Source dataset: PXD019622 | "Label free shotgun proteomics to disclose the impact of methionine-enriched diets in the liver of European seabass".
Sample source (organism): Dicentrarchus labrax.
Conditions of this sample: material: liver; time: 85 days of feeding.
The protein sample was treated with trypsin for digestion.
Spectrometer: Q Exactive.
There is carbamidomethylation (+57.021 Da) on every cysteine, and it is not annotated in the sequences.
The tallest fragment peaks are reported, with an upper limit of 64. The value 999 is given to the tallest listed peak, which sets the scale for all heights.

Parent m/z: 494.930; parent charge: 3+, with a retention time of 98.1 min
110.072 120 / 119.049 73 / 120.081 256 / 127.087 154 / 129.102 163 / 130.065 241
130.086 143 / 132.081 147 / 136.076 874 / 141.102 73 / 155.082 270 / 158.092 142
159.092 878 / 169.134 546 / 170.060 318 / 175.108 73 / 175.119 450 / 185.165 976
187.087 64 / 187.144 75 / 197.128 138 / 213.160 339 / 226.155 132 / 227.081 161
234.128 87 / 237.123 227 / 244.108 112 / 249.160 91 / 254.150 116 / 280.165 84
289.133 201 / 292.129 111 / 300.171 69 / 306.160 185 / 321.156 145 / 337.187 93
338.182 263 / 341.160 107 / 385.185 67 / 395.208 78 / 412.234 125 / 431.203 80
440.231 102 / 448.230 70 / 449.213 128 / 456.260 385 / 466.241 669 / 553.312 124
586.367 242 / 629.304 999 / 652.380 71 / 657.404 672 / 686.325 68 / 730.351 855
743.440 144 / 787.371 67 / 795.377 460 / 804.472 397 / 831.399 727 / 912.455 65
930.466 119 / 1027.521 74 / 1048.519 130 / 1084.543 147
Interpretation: VLWGPVTTYQYR [secure, 99%]
PTMs: none | Calculated mass: 1481.7667 Da | Backbone bonds with an ion: 10 of 11 | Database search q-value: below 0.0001 | Species: Dicentrarchus labrax | Order not fixed by the main ion series: V1-L2
What each peak is: 127.09 int. GP-CO, 136.08 Y immonium, 155.08 int. GP, 158.09 y1-NH3+, 159.09 W immonium, 169.13 int. PV-CO, 175.12 y1+, 185.17 a2+, 197.13 int. PV, 213.16 b2+, 244.11 int. WG, 254.15 int. GPV, 292.13 int. YQ, 300.17 int. LW, 321.16 y2-NH3+, 338.18 y2+, 341.16 int. WGP, 440.23 int. WGPV, 448.23 y3-H2O+, 449.21 y3-NH3+, 456.26 b4+, 466.24 y3+, 553.31 b5+, 629.30 y4+, 652.38 b6+, 730.35 y5+, 831.40 y6+, 912.46 y7-H2O+, 930.47 y7+, 1027.52 y8+, 1084.54 y9+